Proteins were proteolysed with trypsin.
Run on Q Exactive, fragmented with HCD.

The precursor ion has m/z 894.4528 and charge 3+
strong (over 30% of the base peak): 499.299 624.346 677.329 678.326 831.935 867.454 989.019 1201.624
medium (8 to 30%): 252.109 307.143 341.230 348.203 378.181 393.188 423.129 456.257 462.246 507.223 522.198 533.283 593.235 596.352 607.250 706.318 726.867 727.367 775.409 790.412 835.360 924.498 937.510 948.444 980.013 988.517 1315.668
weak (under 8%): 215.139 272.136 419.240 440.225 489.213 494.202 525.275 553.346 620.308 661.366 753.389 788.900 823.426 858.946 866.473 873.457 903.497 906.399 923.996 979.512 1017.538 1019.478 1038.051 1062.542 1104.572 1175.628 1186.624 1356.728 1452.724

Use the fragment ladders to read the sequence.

For the precursor at m/z 894.4528 in charge state 3+, the neutral mass is 2680.337 Da.

y-ion series, C-terminus onward, starting at 19.018 (water plus a proton):
y2 307.143: +288.125 = a gap that may be C(+57.02) + K (this step gives no order)
y3 378.181: +71.038 = A
y4 507.223: +129.042 = E
y5 620.308: +113.085 = L/I
y6 677.329: +57.021 = G
y7 790.412: +113.083 = L/I
y8 903.497: +113.085 = L/I
y9 1017.538: +114.041 = N
y10 1104.572: +87.034 = S
y11 1201.624: +97.052 = P
y12 1315.668: +114.044 = N
y13 1452.724: +137.056 = H
From the last y ion to the intact peptide (MH+): 1228.62 = a gap of unknown composition

b fragments, read from the N-terminus, starting with one proton (1.007):
b? 341.230: +340.223 = a gap of unknown composition
b? 456.257: +115.027 = D
b? 607.250: +150.993 = C(+47.98)
b? 706.318: +99.068 = V
b? 835.360: +129.042 = E
b? 948.444: +113.084 = L/I
b? 1019.478: +71.034 = A

Joining the ladders at b 1019.478 and y 1452.724: 210.15 = a gap that may be L/I + P (this step gives no order)

Result: [gap 340.223]DC(+47.98)VELA[gap 210.15]HNPSNLLGLEA[gap 288.125], incomplete where a mass is shown. Each L may be isoleucine.

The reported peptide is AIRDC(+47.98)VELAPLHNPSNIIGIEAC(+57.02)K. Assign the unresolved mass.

- AIR: calculated 340.222, observed 340.223
- PL: calculated 210.137, observed 210.15
- C(+57.02)K: calculated 288.126, observed 288.125
Whole peptide: calculated 2680.331 Da, measured 2680.337.

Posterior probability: 90%
Peaks accounted for: 252.109: internal HN, 272.136: internal RD, 307.143: y2, 341.230: b3, 348.203: internal PLH, 378.181: y3, 419.240: internal APLH, 423.129: internal RDC(+47.98), 456.257: b4, 462.246: internal PLHN, 489.213: y4-H2O, 507.223: y4, 522.198: internal RDC(+47.98)V, 607.250: b5, 620.308: y5, 677.329: y6, 678.326: a6, 706.318: b6, 726.867: y13^2+, 727.367: y13^2+ iso1, 790.412: y7, 823.426: y15-NH3^2+, 831.935: y15^2+, 835.360: b7, 858.946: y16-NH3^2+, 867.454: y16^2+, 903.497: y8, 923.996: y17^2+, 924.498: y17^2+ iso1, 948.444: b8, 979.512: y18-H2O^2+, 980.013: y18-NH3^2+, 988.517: y18^2+, 989.019: y18^2+ iso1, 1017.538: y9, 1019.478: b9, 1038.051: y19^2+, 1104.572: y10, 1201.624: y11, 1315.668: y12, 1452.724: y13